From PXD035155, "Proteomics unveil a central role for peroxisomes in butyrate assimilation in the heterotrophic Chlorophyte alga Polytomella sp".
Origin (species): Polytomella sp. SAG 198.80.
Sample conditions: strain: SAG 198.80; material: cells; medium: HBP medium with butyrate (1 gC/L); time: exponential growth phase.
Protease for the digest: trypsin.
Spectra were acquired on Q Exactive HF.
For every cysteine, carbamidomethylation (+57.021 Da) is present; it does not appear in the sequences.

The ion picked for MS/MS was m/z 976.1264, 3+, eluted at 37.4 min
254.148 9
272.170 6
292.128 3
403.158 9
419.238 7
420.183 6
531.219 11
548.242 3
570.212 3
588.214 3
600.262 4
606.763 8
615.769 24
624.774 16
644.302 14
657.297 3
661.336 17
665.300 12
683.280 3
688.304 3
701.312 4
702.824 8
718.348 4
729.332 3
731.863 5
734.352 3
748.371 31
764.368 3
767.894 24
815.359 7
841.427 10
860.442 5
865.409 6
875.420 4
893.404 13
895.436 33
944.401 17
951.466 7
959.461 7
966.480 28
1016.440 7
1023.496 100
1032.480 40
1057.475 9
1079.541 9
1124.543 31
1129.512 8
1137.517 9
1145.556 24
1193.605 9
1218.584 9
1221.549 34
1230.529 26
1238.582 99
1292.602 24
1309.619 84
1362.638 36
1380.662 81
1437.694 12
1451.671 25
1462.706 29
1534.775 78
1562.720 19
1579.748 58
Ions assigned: 272.170 y2 +PR, 419.238 y3 +F, 748.371 y6 +SNQ, 895.436 y7 +F, 966.480 y8 +A, 1023.496 y9 +G, 1124.543 y10 +T, 1238.582 y11 +N, 1309.619 y12 +A, 1380.662 y13 +A, 1579.748 y16 +GAA, 292.128 b2 +QY, 420.183 b3 +Q, 548.242 b4 +Q, 661.336 b5 +L, 718.348 b6 +G, 1221.549 y11-NH3, 1292.602 y12-NH3, 1362.638 y13-H2O, 1562.720 y16-NH3, 403.158 b3-NH3, 531.219 b4-NH3, 644.302 b5-NH3, 701.312 b6-NH3, 815.359 b7-H2O, 944.401 b8-H2O, 1016.440 b9-NH3, 1230.529 b11-H2O
Matches:
1. QYQQLGDEANTVGAAAANTGAFSNQFPR (prob. 0.99)
Modified residues: none
Chemical formula: C125H188N38O44
Monoisotopic mass: 2925.3642 Da
Error: -2.3 ppm
Explained intensity: 64%
Backbone bonds with an ion: 16 of 27
Protein: Uncharacterized protein (PPAR00522_LOCUS1566, A0A7S0UQ66)
Residues: 263-290
Order not fixed by the main ion series: Q1-Y2, D7-V12, G13-A15, S23-Q25, P27-R28